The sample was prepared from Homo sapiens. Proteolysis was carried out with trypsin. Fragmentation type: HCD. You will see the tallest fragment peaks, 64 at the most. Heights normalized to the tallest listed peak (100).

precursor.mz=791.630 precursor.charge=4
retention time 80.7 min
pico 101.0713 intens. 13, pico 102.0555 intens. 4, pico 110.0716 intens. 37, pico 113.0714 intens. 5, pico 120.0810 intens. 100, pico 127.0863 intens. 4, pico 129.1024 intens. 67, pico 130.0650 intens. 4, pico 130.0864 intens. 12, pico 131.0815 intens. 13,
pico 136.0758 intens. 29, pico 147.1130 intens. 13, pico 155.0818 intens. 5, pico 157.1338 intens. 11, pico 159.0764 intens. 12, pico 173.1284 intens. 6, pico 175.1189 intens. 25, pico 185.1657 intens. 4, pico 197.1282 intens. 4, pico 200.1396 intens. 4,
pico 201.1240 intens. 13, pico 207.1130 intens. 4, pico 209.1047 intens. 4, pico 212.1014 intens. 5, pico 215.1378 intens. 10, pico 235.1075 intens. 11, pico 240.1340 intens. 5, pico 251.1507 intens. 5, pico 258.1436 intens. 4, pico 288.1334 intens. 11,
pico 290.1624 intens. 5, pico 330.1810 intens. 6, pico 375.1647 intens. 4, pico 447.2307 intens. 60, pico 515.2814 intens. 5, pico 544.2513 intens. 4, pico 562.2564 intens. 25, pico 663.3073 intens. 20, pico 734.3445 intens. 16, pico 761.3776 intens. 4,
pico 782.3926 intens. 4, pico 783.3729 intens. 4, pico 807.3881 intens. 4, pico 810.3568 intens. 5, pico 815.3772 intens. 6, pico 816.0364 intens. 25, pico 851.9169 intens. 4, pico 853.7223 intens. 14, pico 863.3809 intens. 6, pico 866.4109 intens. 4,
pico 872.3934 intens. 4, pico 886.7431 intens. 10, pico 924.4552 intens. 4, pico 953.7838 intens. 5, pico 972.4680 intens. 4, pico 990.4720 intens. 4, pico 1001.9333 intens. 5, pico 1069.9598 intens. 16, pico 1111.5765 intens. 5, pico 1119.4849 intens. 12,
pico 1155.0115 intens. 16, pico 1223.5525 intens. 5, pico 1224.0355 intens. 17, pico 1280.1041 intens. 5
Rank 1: GTFSLVIHAVHEEDRGKYTC[Carbamidomethyl]EATN[Deamidated]GSGAR, 0.99
Molecular formula: C133H207N41O47S; Calculated mass: 3162.4789 Da; Matched intensity: 67%; Bond coverage: 15 of 28; Source protein: Myosin light chain kinase, smooth muscle (MYLK, Q15746); Neutral mass: 3162.491 Da; Order not shown by the fragments: G1-T2, F3-S4, H11-E13, D14-C20, G25-A28
Peaks accounted for:
102.0555,immonium E
110.0716,immonium H
120.0810,immonium F
131.0815,a2
136.0758,immonium Y
159.0764,b2
173.1284,SL-28 internal
175.1189,y1
201.1240,SL internal
207.1130,FS-28 internal
209.1047,HA internal
235.1075,FS internal
251.1507,IH internal
288.1334,b3-18
375.1647,b4-18
447.2307,y5
544.2513,y6-18
562.2564,y6
663.3073,y7
734.3445,y8
816.0364,y22^3
853.7223,y23^3
863.3809,y9
866.4109,b16-17^2
872.3934,y16^2
886.7431,y24^3
924.4552,y25^3
1069.9598,y19^2
1119.4849,y20^2
1155.0115,y21^2
1223.5525,y22^2
1280.1041,y23^2